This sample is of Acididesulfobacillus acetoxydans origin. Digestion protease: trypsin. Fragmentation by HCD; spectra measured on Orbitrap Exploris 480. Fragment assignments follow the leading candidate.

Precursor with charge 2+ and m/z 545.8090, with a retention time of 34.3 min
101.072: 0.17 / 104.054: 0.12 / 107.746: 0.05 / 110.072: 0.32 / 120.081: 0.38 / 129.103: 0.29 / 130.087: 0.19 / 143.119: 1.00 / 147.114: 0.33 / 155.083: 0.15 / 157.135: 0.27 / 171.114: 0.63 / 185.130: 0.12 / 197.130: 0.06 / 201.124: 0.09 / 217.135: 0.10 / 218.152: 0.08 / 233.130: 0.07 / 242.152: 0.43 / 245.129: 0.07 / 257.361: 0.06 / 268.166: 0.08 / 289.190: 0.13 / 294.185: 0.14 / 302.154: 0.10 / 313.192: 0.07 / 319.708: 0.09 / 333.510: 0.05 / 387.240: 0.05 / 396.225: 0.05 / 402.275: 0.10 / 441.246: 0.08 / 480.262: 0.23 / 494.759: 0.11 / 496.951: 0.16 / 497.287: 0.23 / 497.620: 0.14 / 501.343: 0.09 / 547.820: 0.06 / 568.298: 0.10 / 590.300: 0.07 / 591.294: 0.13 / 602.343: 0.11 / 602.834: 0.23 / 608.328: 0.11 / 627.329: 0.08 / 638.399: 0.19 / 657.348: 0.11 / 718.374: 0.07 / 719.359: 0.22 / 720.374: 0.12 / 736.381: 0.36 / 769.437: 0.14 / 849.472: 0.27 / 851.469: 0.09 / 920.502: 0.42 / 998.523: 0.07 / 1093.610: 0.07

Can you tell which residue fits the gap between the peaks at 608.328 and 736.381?
The separation is 128.053, consistent with glutamine (Q) at residue mass 128.059.

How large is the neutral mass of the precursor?
1089.603 Da, i.e. (m/z − 1.00728) × 2.

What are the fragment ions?
147.114  y_1 +K
294.185  y_2 +F
480.262  y_3 +W
608.328  y_4 +Q
736.381  y_5 +Q
849.472  y_6 +L
920.502  y_7 +A
171.114  b_2 +GL
242.152  b_3 +A
129.103  y_1-H2O
130.087  y_1-NH3
591.294  y_4-NH3
719.359  y_5-NH3
143.119  a_2
157.135  int LA-CO
185.130  int LA
313.192  int ALQ
441.246  int ALQQ
101.072  Q immonium
120.081  F immonium

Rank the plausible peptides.
GLALQQWFK (prob. 0.99)

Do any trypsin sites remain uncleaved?
There are none.

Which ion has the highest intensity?
m/z 143.119 = a_2; the first 2 residues (GL), charge 1+, minus CO.